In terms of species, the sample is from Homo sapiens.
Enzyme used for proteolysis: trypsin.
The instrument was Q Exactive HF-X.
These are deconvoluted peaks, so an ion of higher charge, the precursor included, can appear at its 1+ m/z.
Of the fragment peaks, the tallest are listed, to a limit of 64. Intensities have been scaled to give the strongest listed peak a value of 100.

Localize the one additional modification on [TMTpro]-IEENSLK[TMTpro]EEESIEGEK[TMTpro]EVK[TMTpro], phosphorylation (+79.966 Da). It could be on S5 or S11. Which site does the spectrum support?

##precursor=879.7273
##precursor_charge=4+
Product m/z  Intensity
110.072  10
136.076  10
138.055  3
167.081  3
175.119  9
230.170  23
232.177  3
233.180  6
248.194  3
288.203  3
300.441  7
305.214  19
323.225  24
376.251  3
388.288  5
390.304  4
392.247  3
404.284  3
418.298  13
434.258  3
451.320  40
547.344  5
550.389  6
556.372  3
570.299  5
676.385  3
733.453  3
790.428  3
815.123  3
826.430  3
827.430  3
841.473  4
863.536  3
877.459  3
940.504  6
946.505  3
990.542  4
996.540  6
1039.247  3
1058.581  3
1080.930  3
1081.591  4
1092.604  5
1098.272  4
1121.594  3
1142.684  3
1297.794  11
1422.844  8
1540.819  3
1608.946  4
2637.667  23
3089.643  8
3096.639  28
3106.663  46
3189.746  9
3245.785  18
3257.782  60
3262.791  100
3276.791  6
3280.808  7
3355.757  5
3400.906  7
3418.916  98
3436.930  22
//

The site is S11: [TMTpro]-IEENSLK[TMTpro]EEES[Phospho]IEGEK[TMTpro]EVK[TMTpro]. Modification at S11 explains b5 at 877.459 and b7 at 1422.844; modification at S5 does not.

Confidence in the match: 0.99
Marked peaks: y1 at 451.320; y2 at 550.389; y4^2+ at 556.372; y6 at 1297.794; b1 at 418.298; b2 at 547.344; b3 at 676.385; b4 at 790.428; b5 at 877.459; b6 at 990.542; b7 at 1422.844; y9-H3PO4 at 1608.946; b12-H3PO4^2+ at 996.540; a1 at 390.304; cleaved tag at 305.214